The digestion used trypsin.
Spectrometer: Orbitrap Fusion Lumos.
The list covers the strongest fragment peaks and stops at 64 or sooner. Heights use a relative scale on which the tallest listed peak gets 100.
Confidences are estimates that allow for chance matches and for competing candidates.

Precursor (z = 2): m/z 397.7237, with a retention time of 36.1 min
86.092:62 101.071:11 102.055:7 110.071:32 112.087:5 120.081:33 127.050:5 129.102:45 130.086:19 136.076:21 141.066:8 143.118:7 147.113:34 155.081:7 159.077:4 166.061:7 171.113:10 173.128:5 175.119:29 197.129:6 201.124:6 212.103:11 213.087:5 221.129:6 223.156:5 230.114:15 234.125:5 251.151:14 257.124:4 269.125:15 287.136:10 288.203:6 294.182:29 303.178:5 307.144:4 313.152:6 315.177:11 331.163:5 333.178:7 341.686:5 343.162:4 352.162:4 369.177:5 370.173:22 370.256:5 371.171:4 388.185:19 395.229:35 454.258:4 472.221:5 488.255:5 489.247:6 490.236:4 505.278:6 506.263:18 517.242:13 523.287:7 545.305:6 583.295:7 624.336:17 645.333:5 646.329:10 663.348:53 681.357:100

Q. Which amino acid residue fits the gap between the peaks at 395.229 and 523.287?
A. Observed 128.058, residue mass 128.059, matched to glutamine (Q).

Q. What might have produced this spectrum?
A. IGTQTFK, confident

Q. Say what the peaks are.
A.
101.071	immonium Q
120.081	immonium F
129.102	y1-18
130.086	y1-17
141.066	int(GT-18)
143.118	a2
147.113	y1
159.077	int(GT)
171.113	b2
212.103	int(TQ-18)
230.114	int(TQ)
269.125	int(GTQ-18)
287.136	int(GTQ)
294.182	y2
313.152	int(TQT-18)
331.163	int(TQT)
388.185	int(GTQT)
395.229	y3
505.278	y4-18
506.263	y4-17
523.287	y4
624.336	y5
663.348	y6-18
681.357	y6

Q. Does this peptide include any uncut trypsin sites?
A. Missed sites: 0.

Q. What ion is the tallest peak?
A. What appears at m/z 681.357 is y6, namely the last 6 residues (GTQTFK), charge 1+.